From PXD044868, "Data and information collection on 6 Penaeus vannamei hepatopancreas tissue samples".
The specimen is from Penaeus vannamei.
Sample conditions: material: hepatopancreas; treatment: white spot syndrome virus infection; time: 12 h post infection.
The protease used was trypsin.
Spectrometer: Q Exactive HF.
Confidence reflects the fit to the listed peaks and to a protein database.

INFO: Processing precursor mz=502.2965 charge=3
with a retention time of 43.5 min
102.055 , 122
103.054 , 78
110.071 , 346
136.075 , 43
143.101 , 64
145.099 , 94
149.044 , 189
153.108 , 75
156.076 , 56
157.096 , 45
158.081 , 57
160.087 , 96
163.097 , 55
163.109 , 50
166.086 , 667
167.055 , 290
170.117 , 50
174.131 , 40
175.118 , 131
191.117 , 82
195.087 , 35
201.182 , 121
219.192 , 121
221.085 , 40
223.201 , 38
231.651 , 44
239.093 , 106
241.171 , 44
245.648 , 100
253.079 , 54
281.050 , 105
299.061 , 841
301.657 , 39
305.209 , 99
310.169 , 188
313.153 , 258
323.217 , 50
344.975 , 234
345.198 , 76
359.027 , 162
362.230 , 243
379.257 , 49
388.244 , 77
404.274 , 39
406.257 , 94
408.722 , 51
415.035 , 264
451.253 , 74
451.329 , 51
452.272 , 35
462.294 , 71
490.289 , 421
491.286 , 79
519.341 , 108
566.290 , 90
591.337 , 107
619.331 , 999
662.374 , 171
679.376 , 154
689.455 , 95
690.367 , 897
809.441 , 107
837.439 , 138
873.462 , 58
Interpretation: [+304.2054]-TLLGHLDYIR, very likely
Mods: an iTRAQ 8-plex tag on the N-terminus
Theoretical neutral mass: 1503.8716 Da
Error: -2.6 ppm
Backbone bonds with an ion: 7 of 9
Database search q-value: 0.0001
Organism: Penaeus vannamei
Order not shown by the fragments: D7-I9
What each peak is:
| m/z | ion |
|---|---|
| 175.118 | y1 |
| 566.290 | y4 |
| 679.376 | y5 |
| 408.722 | y6²⁺ |
| 873.462 | y7 |
| 406.257 | b1 |
| 519.341 | b2 |
| 689.455 | b4 |
| 110.071 | imm H |
| 136.075 | imm Y |
| 305.209 | whole tag |